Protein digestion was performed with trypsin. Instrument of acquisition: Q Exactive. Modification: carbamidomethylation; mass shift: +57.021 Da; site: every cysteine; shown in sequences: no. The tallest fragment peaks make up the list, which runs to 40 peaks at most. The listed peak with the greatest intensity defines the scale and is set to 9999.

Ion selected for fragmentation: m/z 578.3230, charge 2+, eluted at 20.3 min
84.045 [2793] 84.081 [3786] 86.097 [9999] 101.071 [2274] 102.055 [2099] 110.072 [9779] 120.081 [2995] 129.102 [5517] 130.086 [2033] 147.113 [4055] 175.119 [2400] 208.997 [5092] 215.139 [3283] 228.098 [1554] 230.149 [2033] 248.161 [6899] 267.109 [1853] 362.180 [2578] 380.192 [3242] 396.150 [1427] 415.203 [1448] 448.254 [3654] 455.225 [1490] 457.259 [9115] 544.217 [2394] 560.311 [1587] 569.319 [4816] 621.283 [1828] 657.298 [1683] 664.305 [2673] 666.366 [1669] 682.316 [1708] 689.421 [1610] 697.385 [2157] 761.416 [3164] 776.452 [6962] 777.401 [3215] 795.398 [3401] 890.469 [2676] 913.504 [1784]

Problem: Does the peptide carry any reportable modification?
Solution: No, none to report.

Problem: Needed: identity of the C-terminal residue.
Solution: Lysine, symbol K.

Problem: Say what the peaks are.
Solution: y1 +K = 147.113, y2 +T = 248.161, y6 = 689.421, y7 +S = 776.452, y8 +H = 913.504, y8 2+ = 457.259, b3 +ELH = 380.192, b6 +STN = 682.316, b7 +L = 795.398, y1-H2O = 129.102, y1-NH3 = 130.086, y2-H2O = 230.149, y8-H2O 2+ = 448.254, b3-H2O = 362.180, b6-H2O = 664.305, b8-H2O = 890.469, a1 = 102.055, a2 = 215.139, prec-H2O 2+ = 569.319, E-H2O immonium = 84.045, K-NH3 immonium = 84.081, L/I immonium = 86.097, H immonium = 110.072

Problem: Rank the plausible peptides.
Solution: ELHSTNLITK [99%]